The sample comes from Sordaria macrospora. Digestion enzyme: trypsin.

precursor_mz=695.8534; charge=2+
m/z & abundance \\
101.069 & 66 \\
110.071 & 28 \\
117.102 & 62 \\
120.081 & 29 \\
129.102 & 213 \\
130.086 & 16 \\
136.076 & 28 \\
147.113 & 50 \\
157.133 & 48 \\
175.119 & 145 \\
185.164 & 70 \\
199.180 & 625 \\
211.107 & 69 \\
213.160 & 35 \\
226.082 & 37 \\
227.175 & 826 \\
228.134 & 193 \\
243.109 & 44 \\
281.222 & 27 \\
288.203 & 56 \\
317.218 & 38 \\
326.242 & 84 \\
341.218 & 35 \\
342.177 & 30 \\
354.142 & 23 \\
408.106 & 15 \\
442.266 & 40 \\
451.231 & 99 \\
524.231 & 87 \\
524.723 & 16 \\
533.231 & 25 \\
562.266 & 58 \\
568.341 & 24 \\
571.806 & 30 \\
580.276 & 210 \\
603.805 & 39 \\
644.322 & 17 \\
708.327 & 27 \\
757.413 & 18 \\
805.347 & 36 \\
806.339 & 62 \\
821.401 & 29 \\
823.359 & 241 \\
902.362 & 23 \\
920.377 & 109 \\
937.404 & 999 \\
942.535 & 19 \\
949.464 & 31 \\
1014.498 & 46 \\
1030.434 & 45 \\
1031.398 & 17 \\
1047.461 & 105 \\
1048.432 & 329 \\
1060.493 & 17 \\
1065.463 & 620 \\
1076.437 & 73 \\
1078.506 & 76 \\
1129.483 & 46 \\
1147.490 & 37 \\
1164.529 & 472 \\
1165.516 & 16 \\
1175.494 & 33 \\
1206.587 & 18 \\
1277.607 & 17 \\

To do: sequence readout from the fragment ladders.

The precursor is at m/z 695.8534, its charge is 2+, and its neutral mass is 1389.692 Da.

The y series is read from the C-terminus and starts from water plus a proton (19.018):
y1 175.119: +156.101 = R
y2 288.203: +113.084 = L/I
y3 451.231: +163.028 = M(+31.99)
y4 580.276: +129.045 = E
y6 823.359: +243.083 = possibly D + Q, or E + N, or G + W
y7 937.404: +114.045 = N
y8 1065.463: +128.059 = Q
y9 1164.529: +99.066 = V
y10 1277.607: +113.078 = L/I
Remaining mass between the last y ion and MH+: 113.09 = L/I

Starting from a proton (1.007), the b series reads from the N-terminus:
b2 227.175: +226.168 = perhaps L/I + L/I
b3 326.242: +99.067 = V
b5 568.341: +242.099 = possibly N + Q

Reading, N- to C-terminus: LLVQN<gap 243.083>EM(diox)LR (unresolved stretches are given as masses). L is written for L/I.

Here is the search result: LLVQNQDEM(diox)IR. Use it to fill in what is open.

- QD: calculated 243.086, observed 243.083
The peptide's calculated mass is 1389.692 Da.

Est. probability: 0.90
Identified fragments:
y1 175.12
int(LV-CO) 185.16
a2 199.18
int(LV) 213.16
b2 227.18
int(VQ) 228.13
int(QN) 243.11
y2 288.20
b3 326.24
int(LVQ) 341.22
int(VQN) 342.18
int(DEM(diox)) 408.11
y3 451.23
y8-H2O 2+ 524.23
y8-NH3 2+ 524.72
y8 2+ 533.23
y4-H2O 562.27
b5 568.34
y4 580.28
y6-H2O 805.35
y6-NH3 806.34
y6 823.36
y7-NH3 920.38
y7 937.40
y8-NH3 1048.43
y8 1065.46
y9 1164.53
y10 1277.61